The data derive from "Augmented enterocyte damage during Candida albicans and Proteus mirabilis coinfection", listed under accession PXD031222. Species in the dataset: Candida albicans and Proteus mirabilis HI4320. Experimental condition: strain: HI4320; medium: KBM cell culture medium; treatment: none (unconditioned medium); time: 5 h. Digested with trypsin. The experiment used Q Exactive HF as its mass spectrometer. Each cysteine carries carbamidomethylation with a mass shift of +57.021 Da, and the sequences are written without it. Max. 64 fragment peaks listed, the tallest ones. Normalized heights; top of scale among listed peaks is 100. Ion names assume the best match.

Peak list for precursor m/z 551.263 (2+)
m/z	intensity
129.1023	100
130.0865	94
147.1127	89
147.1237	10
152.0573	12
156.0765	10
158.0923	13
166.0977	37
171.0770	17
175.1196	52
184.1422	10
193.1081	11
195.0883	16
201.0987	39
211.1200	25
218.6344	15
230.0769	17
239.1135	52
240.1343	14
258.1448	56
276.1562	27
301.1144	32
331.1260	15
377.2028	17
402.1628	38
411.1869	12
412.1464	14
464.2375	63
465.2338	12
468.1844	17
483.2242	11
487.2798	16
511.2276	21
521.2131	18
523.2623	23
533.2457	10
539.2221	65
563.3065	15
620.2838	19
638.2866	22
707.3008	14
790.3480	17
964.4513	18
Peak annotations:
147.11	y1+ +K
276.16	y2+ +E
377.20	y3+ +T
464.24	y4+ +S
563.31	y5+ +V
964.45	y9+
239.11	b2+ +HT
468.18	b4+ +DN
539.22	b5+ +A
638.29	b6+ +V
129.10	y1-H2O+
130.09	y1-NH3+
258.14	y2-H2O+
521.21	b5-H2O+
620.28	b6-H2O+
707.30	b7-H2O+
211.12	a2+
511.23	a5+
230.08	int DN
301.11	int DNA
331.13	int TDN
402.16	int TDNA
Match: HTDNAVSTEK
How sure: near certain, 99%
Elemental formula: C44H72N14O19
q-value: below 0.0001
Protein: N-acetylglucosamine-specific PTS system, EIICBA component (nagE, B4ESJ1)
Position in protein: 509-518
Species: Proteus mirabilis
Neutral mass: 1100.511 Da
Residues whose order the peaks leave open: D3-N4